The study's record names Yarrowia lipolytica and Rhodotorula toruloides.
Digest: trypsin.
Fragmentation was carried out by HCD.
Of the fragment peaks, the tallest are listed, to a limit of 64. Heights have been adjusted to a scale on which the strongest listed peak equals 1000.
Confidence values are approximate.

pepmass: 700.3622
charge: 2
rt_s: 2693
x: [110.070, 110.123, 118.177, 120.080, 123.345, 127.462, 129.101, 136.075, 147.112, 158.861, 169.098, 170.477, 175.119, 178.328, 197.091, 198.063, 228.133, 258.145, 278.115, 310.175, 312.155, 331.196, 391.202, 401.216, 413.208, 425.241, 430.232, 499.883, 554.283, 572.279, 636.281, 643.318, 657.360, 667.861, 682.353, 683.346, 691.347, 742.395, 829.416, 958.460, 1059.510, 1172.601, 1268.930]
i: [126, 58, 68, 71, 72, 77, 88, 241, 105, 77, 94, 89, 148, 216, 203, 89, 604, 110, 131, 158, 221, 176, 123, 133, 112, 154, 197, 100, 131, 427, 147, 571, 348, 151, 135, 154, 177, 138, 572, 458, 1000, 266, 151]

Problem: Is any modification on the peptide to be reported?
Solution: Negative.

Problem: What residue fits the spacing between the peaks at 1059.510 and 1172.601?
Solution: The step is 113.091; leucine or isoleucine (L/I) has residue mass 113.084 and matches it.

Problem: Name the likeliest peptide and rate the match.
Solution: LNITESVAGNPER, probability 0.99

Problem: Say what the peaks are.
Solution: 175.119 [y1], 228.133 [b2], 258.145 [int(SVA)], 401.216 [y3], 425.241 [b4-NH3], 554.283 [b5-NH3], 572.279 [y5], 643.318 [y6], 742.395 [y7], 829.416 [y8], 958.460 [y9], 1059.510 [y10], 1172.601 [y11]

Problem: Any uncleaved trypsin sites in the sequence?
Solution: Missed cleavages: none.

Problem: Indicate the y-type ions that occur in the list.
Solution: y1, y3, y5, y6, y7, y8, y9, y10 and y11.

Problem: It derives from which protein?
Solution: RHTO0S03e07580g1_1 (RHTO0S_03e07580g, A0A061AL44, Rhodotorula toruloides), residues 135 to 147 (other genes whose proteins hold it: 1).